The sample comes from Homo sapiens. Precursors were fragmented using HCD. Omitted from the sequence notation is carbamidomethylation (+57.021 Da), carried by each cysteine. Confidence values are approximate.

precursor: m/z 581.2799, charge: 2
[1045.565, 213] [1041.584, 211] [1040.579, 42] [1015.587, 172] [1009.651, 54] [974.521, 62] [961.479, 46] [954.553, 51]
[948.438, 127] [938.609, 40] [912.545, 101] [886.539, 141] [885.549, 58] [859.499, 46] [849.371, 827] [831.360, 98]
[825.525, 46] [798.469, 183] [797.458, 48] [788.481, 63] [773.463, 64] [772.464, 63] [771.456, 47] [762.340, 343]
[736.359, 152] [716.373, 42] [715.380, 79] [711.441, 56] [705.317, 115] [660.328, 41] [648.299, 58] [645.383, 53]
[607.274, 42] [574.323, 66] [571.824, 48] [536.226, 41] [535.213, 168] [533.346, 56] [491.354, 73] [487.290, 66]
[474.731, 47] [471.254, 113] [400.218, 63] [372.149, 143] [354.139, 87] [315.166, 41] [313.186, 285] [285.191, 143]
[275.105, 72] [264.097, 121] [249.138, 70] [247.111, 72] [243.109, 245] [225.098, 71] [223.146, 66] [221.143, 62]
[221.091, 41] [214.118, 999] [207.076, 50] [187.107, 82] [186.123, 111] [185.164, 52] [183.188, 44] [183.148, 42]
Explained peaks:
243.109  y2+
372.149  y3+
535.213  y4+
648.299  y5+
705.317  y6+
762.340  y7+
849.371  y8+
948.438  y9+
214.118  b2+
313.186  b3+
400.218  b4+
225.098  y2-H2O+
354.139  y3-H2O+
831.360  y8-H2O+
186.123  a2+
285.191  a3+
187.107  VS internal
315.166  SGGL internal
Putative peptide: [Carbamyl]-GLVSGGLYESH
Assignment confidence: 99%
Molecular formula: C50H76N14O18; Calculated monoisotopic mass: 1160.5462 Da; Error: -0.8 ppm; From protein: Cathepsin B (CTSB, P07858); Protein positions: 166-176; Organism: Homo sapiens